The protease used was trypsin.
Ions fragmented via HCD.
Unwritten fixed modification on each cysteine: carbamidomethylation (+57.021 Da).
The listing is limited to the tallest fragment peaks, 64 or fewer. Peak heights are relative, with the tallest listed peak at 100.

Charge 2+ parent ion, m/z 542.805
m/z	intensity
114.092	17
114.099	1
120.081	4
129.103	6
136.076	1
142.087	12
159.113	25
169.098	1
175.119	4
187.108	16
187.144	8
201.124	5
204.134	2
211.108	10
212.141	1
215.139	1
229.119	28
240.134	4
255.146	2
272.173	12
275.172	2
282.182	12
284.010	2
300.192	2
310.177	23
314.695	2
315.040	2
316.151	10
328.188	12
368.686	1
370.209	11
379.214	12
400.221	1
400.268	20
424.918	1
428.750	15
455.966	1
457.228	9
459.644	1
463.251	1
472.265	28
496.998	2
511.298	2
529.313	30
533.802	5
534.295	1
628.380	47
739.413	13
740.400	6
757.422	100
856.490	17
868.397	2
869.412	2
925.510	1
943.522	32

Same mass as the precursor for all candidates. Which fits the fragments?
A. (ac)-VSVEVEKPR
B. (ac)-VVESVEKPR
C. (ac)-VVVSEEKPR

A fits best. For the b and y ions, the match counts are 16 for A, 10 for B and 7 for C.

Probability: 0.99
Matched peaks:
- a1, 114.092
- b1, 142.087
- int. SV-CO, 159.113
- int. SV-H2O, 169.098
- y1, 175.119
- int. SV, 187.108
- a2, 201.124
- b2-H2O, 211.108
- b2, 229.119
- y2-NH3, 255.146
- y2, 272.173
- a3, 300.192
- b3-H2O, 310.177
- y5++, 314.695
- int. SVE, 316.151
- b3, 328.188
- y6-H2O++, 370.209
- y6++, 379.214
- y3, 400.268
- y7++, 428.750
- b4, 457.228
- y8++, 472.265
- y4-H2O, 511.298
- y4, 529.313
- precursor-H2O++, 533.802
- precursor-NH3++, 534.295
- y5, 628.380
- y6-H2O, 739.413
- y6-NH3, 740.400
- y6, 757.422
- y7, 856.490
- y8-H2O, 925.510
- y8, 943.522